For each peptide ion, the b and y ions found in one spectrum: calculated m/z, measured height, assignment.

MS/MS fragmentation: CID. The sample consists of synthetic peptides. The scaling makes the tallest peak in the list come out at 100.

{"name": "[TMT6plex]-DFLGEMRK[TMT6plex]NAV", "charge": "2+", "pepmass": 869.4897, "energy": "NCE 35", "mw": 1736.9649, "mz_array": [345.197, 474.287, 492.266, 539.781, 567.319, 605.350, 623.861, 660.424, 662.371, 697.395, 718.410, 775.432, 791.414, 810.950, 816.525, 922.454, 947.566, 1076.608, 1078.555, 1133.630, 1246.714, 1393.782], "intensity_array": [30, 4, 5, 2, 3, 6, 4, 6, 3, 100, 4, 19, 28, 86, 7, 2, 15, 2, 3, 7, 3, 28], "annotation": ["b1", "y6^2+", "b2", "b7^2+", "y8^2+", "b3", "y9^2+", "y4", "b4", "y10^2+", "b8^2+", "b9^2+", "b5", "b10^2+", "y5", "b6", "y6", "y7", "b7", "y8", "y9", "y10"]}

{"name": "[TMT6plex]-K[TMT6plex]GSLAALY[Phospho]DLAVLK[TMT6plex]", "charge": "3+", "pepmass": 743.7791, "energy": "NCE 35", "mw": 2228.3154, "mz_array": [366.244, 376.276, 422.786, 444.292, 458.305, 489.360, 493.824, 550.366, 587.428, 588.428, 622.349, 644.450, 657.867, 659.465, 671.880, 693.386, 729.394, 731.482, 772.549, 785.936, 821.955, 844.566, 870.989, 887.576, 915.603, 927.531, 986.640, 1099.724, 1130.606, 1243.690, 1314.727, 1385.764], "intensity_array": [5, 35, 11, 5, 21, 51, 24, 19, 5, 40, 2, 2, 3, 38, 13, 3, 37, 8, 24, 33, 100, 4, 69, 11, 5, 21, 5, 2, 7, 5, 4, 2], "annotation": ["b3^2+", "y1", "b4^2+", "y6^2+", "b5^2+", "y2", "b6^2+", "b7^2+", "b1", "y3", "y8^2+", "b2", "y9^2+", "y4", "b8^2+", "y10^2+", "b9^2+", "b3", "y5", "b10^2+", "y13^2+", "b4", "b12^2+", "y6", "b5", "b13^2+", "b6", "b7", "y7", "y8", "y9", "y10"]}

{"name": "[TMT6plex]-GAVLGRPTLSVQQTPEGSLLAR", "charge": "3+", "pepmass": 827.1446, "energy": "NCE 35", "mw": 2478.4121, "mz_array": [287.192, 358.229, 359.240, 392.256, 421.740, 457.297, 472.324, 491.306, 536.293, 547.848, 559.356, 570.381, 591.364, 600.323, 616.378, 627.403, 640.898, 693.373, 704.927, 745.420, 749.915, 768.957, 783.504, 800.439, 819.480, 842.473, 848.965, 868.007, 880.557, 932.528, 943.521, 955.526, 961.039, 981.604, 1004.555, 1012.068, 1061.097, 1061.603, 1071.579, 1094.688, 1097.121, 1117.639, 1153.157, 1181.720, 1199.638, 1280.789, 1298.706, 1385.738, 1408.847, 1498.822, 1637.954, 1696.923], "intensity_array": [14, 19, 19, 33, 14, 29, 14, 14, 10, 24, 5, 24, 33, 10, 81, 19, 24, 19, 71, 29, 10, 90, 62, 43, 90, 100, 14, 10, 5, 67, 33, 38, 24, 29, 38, 38, 43, 95, 29, 14, 19, 14, 48, 10, 29, 19, 5, 14, 14, 24, 10, 19], "annotation": ["b1", "b2", "y3", "b6^2+", "y8^2+", "b3", "y4", "b8^2+", "y10^2+", "b9^2+", "y5", "b4", "b10^2+", "y11^2+", "y6", "b5", "b11^2+", "y13^2+", "b12^2+", "y7", "y14^2+", "b13^2+", "b6", "y15^2+", "b14^2+", "y8", "y16^2+", "b15^2+", "b7", "b16^2+", "y9", "y18^2+", "b17^2+", "b8", "b18^2+", "y19^2+", "b19^2+", "y20^2+", "y10", "b9", "y21^2+", "b20^2+", "b21^2+", "b10", "y11", "b11", "y12", "y13", "b12", "y14", "b14", "y16"]}

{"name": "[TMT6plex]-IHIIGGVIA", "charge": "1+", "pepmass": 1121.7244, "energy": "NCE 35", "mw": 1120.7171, "mz_array": [343.254, 480.313, 529.334, 593.397, 706.481, 763.503, 779.477, 820.524, 919.593, 1032.677], "intensity_array": [3, 16, 1, 28, 31, 13, 11, 24, 100, 96], "annotation": ["b1", "b2", "y6", "b3", "b4", "b5", "y8", "b6", "b7", "b8"]}